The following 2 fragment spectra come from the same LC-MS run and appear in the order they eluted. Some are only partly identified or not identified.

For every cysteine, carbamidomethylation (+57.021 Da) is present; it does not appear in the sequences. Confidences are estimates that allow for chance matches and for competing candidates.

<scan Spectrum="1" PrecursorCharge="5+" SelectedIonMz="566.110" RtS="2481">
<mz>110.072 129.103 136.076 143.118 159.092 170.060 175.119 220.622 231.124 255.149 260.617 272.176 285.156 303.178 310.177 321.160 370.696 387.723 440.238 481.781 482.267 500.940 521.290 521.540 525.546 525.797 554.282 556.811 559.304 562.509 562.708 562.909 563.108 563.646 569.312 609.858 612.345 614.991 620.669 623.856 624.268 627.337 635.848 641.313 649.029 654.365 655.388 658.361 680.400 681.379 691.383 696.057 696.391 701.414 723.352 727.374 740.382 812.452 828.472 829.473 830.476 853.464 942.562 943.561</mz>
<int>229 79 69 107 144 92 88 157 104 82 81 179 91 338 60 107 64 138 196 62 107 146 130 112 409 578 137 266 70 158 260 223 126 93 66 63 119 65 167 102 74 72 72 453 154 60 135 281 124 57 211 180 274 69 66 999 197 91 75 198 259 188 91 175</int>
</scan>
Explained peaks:
- 110.07: imm(H)
- 143.12: a2
- 175.12: y1
- 220.62: y4^2+
- 285.16: y8^3+
- 303.18: y3
- 321.16: y6^2+
- 370.70: y7^2+
- 440.24: y4
- 482.27: y14^3+
- 554.28: y5
- 562.51: parent-NH3^5+
- 562.71: parent-NH3^5+ iso1
- 562.91: parent-NH3^5+ iso2
- 563.11: parent-NH3^5+ iso3
- 563.65: b16^3+
- 569.31: y11^2+
- 612.35: b6
- 620.67: b18^3+
- 627.34: b12^2+
- 641.31: y6
- 654.37: y13^2+
- 658.36: b19^3+
- 691.38: b13^2+
- 696.06: b20^3+
- 696.39: b20^3+ iso1
- 723.35: y7-NH3
- 727.37: b7
- 740.38: y7
- 853.46: y8
Top hit: GILRGDDAREAVKHGLNGILVSNHGAR at M+1
Match probability: 65%
Could also be: GILRGDDAREAVKHGLN[Deamidated]GILVSNHGAR (confidence 25%)
Deamidation and a 13C precursor both add about 1 Da.

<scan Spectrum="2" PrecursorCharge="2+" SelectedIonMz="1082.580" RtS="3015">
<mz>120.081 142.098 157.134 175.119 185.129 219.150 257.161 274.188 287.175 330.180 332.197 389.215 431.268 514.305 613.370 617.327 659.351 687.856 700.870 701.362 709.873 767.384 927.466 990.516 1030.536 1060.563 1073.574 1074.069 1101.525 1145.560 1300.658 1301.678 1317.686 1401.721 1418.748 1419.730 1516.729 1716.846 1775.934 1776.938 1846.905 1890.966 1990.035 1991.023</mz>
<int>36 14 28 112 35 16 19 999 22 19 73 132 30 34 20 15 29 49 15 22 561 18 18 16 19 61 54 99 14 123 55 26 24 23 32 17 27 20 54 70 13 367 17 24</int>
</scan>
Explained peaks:
- 120.08: imm(F)
- 157.13: a2
- 175.12: y1
- 185.13: b2
- 257.16: y2-NH3
- 274.19: y2
- 332.20: b3
- 389.22: y3
- 431.27: b4
- 514.31: b5-H2O
- 613.37: b6-H2O
- 617.33: y5
- 659.35: y11^2+
- 700.87: y12-H2O^2+
- 701.36: y12-NH3^2+
- 709.87: y12^2+
- 767.38: y13^2+
- 927.47: y8-NH3
- 990.52: y17^2+
- 1073.57: parent-H2O^2+
- 1074.07: parent-NH3^2+
- 1300.66: y11-NH3
- 1317.69: y11
- 1401.72: y12-NH3
- 1418.75: y12
- 1516.73: y13-NH3
- 1716.85: y15-NH3
- 1775.93: b16
- 1776.94: b16 iso1
- 1890.97: b17
- 1990.04: b18
- 1991.02: b18 iso1
Top hit: AIFVTVDTPYLGNRLDDVR
Match probability: 99%
Modified residues: none
Calculated mass: 2163.1324 Da
Intensity explained: 89%
Stretches of unproven order: A1-I2, T5-V6, P9-R14, L15-D16

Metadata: Organism of origin: Homo sapiens. Proteins were subjected to digestion with trypsin. Fragmentation method: HCD.